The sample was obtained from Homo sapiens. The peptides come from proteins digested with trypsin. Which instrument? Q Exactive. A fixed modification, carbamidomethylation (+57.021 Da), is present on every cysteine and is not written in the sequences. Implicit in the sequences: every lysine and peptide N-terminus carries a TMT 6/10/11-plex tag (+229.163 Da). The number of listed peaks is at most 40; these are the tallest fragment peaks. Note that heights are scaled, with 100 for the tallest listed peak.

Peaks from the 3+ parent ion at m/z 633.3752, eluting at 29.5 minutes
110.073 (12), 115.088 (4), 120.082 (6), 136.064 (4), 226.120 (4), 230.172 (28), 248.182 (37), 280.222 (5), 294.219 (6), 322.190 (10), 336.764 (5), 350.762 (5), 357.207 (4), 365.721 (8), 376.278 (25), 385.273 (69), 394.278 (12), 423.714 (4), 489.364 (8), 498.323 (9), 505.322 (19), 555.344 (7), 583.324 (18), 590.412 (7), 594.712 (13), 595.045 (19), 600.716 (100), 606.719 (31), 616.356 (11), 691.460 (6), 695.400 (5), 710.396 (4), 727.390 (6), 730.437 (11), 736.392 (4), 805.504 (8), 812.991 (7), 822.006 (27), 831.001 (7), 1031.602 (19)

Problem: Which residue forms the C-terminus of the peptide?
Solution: Lysine (K)

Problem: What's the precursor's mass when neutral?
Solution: 1897.104 Da, calculated as (m/z − 1.00728) × 3.

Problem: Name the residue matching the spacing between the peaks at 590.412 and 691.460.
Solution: Difference 101.048, in line with threonine (T) (residue mass 101.048).

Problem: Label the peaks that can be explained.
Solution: 376.278 y1, 489.364 y2, 590.412 y3, 691.460 y4, 805.504 y5, 1031.602 y7, 294.219 b1^2, 350.762 b2^2, 385.273 b3-98^2, 498.323 b5-98^2, 555.344 b6-98^2, 600.716 precursor-98^3, 230.172 cleaved tag

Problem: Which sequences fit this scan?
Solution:
#1 KLS[Phospho]PENTTLK (99%)

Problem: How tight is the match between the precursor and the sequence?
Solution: Calculated m/z: 633.3704; error: +7.6 ppm.